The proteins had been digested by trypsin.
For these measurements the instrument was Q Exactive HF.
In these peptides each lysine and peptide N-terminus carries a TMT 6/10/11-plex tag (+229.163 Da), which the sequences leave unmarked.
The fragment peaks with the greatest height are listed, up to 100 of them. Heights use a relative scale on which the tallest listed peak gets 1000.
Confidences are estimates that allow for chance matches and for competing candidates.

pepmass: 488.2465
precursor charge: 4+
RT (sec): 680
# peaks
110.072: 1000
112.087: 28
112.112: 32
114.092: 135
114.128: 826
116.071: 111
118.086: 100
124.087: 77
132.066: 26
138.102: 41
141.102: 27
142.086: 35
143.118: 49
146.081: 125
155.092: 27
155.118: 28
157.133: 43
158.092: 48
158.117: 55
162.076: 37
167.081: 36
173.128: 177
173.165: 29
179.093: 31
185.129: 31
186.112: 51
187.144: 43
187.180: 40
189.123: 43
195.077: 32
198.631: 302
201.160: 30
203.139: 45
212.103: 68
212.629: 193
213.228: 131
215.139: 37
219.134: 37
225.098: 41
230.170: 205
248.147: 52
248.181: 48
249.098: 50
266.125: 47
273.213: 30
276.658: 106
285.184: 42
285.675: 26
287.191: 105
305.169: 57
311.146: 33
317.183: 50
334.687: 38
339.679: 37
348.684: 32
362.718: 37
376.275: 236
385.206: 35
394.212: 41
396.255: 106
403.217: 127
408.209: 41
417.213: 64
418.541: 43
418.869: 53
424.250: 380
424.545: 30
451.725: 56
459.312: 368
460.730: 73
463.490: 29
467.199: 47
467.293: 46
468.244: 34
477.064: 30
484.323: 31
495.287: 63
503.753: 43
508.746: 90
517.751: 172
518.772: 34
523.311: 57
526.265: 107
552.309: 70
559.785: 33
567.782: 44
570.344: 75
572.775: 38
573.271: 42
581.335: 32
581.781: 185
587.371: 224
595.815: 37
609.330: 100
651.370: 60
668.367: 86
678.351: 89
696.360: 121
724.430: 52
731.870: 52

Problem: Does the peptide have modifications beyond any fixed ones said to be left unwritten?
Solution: Yes. Modification(s): oxidation on M13.

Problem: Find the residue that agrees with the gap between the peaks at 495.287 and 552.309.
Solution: gap=57.022; residue=glycine (G); residue mass=57.021

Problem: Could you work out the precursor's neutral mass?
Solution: 1948.957 Da; that is (m/z − 1.00728) times 4.

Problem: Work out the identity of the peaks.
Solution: 376.28 -> y_1 +K; 523.31 -> y_2 +M(ox); 651.37 -> y_3 +Q; 287.19 -> b_1 +G; 424.25 -> b_2 +H; 212.63 -> b_2²⁺; 495.29 -> b_3 +A; 248.15 -> b_3²⁺; 552.31 -> b_4 +G; 276.66 -> b_4²⁺; 609.33 -> b_5 +G; 305.17 -> b_5²⁺; 696.36 -> b_6 +S; 348.68 -> b_6²⁺; 417.21 -> b_7²⁺ +H; 460.73 -> b_8²⁺ +S; 517.75 -> b_9²⁺ +N; 581.78 -> b_10²⁺ +Q; 459.31 -> y_2-CH4SO; 587.37 -> y_3-CH4SO; 724.43 -> y_4-CH4SO; 678.35 -> b_6-H2O; 339.68 -> b_6-H2O²⁺; 408.21 -> b_7-H2O²⁺; 451.73 -> b_8-H2O²⁺; 508.75 -> b_9-H2O²⁺; 572.78 -> b_10-H2O²⁺; 573.27 -> b_10-NH3²⁺; 396.26 -> a_2; 467.29 -> a_3; 581.34 -> a_5; 668.37 -> a_6; 225.10 -> SH internal; 266.13 -> QH internal; 467.20 -> HSNQ internal; 110.07 -> H immonium; 230.17 -> cleaved tag

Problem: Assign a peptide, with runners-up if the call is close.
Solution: GHAGGSHSNQHQM(ox)K - almost certain